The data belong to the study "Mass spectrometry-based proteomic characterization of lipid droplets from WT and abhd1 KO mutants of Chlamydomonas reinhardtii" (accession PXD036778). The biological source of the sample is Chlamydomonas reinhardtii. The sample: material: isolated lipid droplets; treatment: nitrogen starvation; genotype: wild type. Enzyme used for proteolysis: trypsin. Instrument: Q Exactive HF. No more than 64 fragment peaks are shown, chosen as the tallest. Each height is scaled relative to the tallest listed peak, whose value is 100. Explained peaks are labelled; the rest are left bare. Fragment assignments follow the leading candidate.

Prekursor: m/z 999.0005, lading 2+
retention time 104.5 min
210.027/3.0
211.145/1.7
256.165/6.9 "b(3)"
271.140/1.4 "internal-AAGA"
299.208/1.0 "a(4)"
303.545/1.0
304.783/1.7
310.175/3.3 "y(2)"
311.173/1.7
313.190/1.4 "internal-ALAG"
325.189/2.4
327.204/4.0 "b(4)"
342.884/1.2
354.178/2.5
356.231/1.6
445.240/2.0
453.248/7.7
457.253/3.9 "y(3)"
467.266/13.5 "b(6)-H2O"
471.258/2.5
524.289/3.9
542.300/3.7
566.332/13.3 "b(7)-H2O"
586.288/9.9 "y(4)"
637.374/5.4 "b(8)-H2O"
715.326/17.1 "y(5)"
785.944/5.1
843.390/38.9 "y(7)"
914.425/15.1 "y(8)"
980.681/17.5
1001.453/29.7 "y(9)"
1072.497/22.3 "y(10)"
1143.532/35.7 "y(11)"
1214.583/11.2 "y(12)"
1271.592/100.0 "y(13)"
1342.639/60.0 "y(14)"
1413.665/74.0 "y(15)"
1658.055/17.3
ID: AALAGTVAAGAAASAGAEEFYK
How sure: 99%
Molecular formula: C88H137N23O30
Matched intensity: 86%
Backbone bonds with an ion: 15 of 21
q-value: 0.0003